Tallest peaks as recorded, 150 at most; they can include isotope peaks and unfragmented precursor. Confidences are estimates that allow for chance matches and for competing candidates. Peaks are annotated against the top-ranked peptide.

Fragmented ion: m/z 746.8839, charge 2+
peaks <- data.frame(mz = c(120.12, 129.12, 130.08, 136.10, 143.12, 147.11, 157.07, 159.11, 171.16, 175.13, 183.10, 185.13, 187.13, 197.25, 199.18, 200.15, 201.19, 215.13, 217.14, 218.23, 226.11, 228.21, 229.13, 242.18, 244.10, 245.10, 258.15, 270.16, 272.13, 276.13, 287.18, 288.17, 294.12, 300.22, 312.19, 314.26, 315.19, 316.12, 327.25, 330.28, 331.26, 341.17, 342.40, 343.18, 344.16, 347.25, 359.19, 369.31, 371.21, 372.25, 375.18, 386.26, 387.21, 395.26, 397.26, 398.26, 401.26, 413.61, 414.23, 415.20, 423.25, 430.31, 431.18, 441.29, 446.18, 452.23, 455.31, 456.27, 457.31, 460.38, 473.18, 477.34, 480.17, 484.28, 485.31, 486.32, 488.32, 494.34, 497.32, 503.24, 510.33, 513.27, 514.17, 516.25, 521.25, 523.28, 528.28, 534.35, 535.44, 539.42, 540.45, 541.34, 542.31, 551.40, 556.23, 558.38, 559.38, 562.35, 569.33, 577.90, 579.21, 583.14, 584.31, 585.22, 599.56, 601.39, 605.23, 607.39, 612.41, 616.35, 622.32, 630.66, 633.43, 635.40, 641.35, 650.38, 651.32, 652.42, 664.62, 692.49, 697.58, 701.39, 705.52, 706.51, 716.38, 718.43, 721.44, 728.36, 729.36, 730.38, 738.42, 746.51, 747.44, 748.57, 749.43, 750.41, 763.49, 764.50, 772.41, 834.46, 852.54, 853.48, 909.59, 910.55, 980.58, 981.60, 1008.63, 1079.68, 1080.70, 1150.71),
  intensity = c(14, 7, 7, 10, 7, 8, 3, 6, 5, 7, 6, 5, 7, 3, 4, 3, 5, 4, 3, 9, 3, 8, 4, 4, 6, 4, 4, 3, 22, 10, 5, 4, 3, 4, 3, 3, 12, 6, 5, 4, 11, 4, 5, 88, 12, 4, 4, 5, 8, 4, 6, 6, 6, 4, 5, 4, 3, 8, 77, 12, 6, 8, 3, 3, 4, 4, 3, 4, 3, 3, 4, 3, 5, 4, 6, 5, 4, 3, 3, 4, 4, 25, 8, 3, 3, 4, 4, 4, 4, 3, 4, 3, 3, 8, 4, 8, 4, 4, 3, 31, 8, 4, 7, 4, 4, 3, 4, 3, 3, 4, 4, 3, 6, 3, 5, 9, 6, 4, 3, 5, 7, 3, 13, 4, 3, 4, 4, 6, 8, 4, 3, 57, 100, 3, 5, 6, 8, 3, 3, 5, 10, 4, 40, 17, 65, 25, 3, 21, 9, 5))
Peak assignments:
y1 147.11
y2 218.23
y3 331.26
y4 430.31
y5 558.38
y6 705.52
y7 852.54
y8 909.59
y9 980.58
y10 1079.68
y11 1150.71
b3 272.13
b4 343.18
b5 414.23
b6 513.27
b7 584.31
b8 641.35
y1-H2O 129.12
y3-NH3 314.26
b2-H2O 183.10
a3 244.10
a4 315.19
a6 485.31
imm F 120.12
b5 isotope 415.20
b6 isotope 514.17
y5 isotope 559.38
y6 isotope 706.51
y7 isotope 853.48
y8 isotope 910.55
y9 isotope 981.60
y10 isotope 1080.70
Candidate: C(pyrocam)GAAAVAGFFQVLAK
Match confidence: moderate, 70%

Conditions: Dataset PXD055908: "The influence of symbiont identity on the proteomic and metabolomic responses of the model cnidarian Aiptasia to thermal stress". Derived from Exaiptasia diaphana. Conditions of this sample: material: host tissue fraction (symbionts removed). Peptides were generated by digestion with trypsin. Instrument used: Orbitrap Fusion Lumos. Fragmentation used: HCD. Low-resolution MS/MS; allow 0.5 m/z on fragment masses.